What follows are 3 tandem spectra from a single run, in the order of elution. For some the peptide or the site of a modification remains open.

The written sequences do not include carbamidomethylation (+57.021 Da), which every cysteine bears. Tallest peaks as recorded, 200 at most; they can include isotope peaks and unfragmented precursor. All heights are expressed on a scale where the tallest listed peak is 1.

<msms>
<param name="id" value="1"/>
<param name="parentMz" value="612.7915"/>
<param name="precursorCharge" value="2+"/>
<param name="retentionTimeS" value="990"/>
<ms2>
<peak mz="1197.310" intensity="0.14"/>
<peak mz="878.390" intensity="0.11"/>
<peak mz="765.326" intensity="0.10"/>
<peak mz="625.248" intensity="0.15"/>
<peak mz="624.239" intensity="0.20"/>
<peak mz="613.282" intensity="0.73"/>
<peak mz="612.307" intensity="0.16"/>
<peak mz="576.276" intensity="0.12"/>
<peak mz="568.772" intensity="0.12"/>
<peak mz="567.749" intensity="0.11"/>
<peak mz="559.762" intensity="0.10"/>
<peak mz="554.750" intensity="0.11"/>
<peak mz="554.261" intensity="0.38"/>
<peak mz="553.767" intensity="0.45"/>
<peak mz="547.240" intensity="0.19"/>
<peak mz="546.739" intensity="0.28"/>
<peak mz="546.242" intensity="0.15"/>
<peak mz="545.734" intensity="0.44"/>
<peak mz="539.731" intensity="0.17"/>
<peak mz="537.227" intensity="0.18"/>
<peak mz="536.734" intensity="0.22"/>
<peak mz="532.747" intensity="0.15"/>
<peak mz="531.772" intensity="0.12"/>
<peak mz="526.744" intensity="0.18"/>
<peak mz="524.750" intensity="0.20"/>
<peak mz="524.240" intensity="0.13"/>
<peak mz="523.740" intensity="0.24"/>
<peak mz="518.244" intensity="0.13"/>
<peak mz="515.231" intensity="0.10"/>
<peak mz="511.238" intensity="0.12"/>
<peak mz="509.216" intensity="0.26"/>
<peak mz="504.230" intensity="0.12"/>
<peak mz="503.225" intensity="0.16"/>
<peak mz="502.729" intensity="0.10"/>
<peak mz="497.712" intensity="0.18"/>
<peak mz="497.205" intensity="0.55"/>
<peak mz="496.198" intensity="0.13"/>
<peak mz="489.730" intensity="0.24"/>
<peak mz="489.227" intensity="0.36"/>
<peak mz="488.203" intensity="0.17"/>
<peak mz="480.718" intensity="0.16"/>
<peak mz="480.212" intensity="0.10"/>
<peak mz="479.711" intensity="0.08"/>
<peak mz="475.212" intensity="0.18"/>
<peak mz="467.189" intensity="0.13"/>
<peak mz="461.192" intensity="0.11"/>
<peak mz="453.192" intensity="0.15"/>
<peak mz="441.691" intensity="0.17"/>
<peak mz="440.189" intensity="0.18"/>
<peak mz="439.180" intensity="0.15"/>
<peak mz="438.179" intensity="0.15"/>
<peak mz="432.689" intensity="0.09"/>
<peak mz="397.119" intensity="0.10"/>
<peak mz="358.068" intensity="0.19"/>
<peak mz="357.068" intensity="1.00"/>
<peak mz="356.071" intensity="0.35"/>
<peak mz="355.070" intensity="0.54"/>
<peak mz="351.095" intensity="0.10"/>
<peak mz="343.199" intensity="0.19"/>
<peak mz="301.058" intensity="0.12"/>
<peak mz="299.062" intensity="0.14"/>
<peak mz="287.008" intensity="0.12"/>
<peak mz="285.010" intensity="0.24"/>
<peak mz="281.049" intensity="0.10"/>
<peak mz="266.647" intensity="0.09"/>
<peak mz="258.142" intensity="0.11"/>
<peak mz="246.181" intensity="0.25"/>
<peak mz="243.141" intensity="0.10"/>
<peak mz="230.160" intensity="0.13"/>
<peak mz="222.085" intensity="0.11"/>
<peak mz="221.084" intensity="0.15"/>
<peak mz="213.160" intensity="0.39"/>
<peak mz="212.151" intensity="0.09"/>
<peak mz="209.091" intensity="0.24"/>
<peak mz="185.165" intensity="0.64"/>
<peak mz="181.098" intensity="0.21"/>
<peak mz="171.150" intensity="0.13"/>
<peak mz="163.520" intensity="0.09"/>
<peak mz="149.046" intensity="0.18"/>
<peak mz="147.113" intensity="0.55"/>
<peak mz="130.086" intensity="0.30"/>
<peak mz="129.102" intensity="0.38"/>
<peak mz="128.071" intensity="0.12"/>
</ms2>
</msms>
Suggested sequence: not identified

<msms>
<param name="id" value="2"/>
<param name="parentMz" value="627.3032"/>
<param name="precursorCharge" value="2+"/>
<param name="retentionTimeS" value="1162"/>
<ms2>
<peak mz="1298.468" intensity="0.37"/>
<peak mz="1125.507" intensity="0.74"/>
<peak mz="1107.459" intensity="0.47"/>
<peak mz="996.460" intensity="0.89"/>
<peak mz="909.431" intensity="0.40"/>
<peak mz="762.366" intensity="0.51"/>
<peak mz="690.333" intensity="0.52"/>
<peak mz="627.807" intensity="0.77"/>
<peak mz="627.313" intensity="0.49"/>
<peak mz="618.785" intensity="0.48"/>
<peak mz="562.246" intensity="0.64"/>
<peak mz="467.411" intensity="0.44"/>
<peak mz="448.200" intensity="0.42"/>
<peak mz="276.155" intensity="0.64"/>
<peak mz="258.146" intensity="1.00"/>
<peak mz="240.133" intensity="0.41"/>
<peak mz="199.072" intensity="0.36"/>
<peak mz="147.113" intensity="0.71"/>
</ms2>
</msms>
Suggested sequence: KESFSINGDEK
Match probability: 55%
Close rivals: EKSFSINGDEK, 40%
Peaks accounted for, taking the likeliest candidate:
y1+ +K: 147.113
y2+ +E: 276.155
y4+ +GD: 448.200
y5+ +N: 562.246
y7+ +SI: 762.366
y8+ +F: 909.431
y9+ +S: 996.460
y10+ +E: 1125.507
b2+ +KE: 258.146
b2-H2O+: 240.133
prec-NH3++: 618.785

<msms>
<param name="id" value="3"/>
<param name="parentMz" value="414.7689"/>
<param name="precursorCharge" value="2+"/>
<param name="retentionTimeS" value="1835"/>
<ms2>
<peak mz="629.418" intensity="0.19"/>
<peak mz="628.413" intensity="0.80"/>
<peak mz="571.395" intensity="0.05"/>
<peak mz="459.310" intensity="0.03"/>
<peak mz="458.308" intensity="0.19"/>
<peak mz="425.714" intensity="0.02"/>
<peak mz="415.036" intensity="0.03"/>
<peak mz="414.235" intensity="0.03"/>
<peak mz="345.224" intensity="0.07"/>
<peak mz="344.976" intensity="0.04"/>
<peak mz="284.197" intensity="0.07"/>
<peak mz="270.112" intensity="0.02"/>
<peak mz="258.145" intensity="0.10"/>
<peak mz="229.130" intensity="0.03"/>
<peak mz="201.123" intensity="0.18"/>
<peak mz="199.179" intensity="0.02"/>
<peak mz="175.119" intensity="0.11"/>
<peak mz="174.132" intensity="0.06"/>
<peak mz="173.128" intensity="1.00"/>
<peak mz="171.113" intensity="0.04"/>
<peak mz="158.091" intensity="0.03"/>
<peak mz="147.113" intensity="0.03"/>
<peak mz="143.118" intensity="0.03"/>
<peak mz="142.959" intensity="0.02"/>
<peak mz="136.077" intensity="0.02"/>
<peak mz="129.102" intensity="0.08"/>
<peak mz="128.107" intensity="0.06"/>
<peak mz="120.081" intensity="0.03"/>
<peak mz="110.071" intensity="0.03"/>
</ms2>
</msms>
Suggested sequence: SIGLIVAR
Match probability: 90%
Peaks accounted for:
y1+ +R: 175.119
y3+ +VA: 345.224
y4+ +I: 458.308
y5+ +L: 571.395
y6+ +G: 628.413
b2+ +SI: 201.123
b3+ +G: 258.145
y1-NH3+: 158.091
y2-NH3+: 229.130
a2+: 173.128
int(IG-CO): 143.118
int(IG): 171.113
int(IGL): 284.197
a2+ isotope: 174.132
y4+ isotope: 459.310
y6+ isotope: 629.418

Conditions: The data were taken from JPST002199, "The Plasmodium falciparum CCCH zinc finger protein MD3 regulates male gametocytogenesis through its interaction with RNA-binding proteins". Sample conditions: organism: Plasmodium falciparum. Proteins were cut into peptides with trypsin. Fragmentation was done with HCD.